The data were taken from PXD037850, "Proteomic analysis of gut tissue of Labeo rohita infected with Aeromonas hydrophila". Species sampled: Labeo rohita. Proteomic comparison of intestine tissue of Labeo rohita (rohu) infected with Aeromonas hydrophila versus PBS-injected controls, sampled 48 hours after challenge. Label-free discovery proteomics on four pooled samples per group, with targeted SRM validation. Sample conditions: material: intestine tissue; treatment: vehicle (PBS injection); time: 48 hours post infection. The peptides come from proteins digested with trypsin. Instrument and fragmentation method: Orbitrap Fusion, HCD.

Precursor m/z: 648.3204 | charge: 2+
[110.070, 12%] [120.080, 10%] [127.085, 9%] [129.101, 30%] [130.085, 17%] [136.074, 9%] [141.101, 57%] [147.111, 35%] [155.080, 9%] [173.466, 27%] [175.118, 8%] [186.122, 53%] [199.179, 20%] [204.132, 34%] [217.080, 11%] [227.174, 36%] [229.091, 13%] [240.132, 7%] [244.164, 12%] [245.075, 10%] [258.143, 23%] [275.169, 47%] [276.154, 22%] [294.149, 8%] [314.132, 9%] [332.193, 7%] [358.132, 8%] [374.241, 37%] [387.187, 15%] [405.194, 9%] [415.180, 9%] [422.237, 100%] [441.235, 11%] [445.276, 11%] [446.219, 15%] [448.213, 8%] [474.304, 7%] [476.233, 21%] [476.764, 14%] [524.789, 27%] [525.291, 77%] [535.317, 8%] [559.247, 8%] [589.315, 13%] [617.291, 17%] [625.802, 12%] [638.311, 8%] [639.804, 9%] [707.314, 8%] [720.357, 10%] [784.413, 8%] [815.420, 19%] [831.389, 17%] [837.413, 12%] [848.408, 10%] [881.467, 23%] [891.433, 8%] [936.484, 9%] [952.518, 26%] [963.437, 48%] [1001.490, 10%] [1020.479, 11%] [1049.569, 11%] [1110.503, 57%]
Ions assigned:
m/z 147.111: y1
m/z 276.154: y2
m/z 405.194: y3
m/z 476.233: y4
m/z 589.315: y5
m/z 720.357: y6
m/z 848.408: y7
m/z 963.437: y8
m/z 1110.503: y9
m/z 186.122: b1
m/z 448.213: b3
m/z 707.314: b5
m/z 891.433: b7
m/z 446.219: b7++
m/z 1020.479: b8
m/z 129.101: y1-H2O
m/z 130.085: y1-NH3
m/z 258.143: y2-H2O
m/z 387.187: y3-H2O
m/z 831.389: y7-NH3
m/z 559.247: b4-NH3
m/z 639.804: p-NH3++
m/z 120.080: imm. F
Sequences that fit:
- (+57.02)-KFDQMLAEEK (fair, 80%)
- K(+57.02)FDQMLAEEK (speculative, 10%)
Precursor neutral mass: 1294.626 Da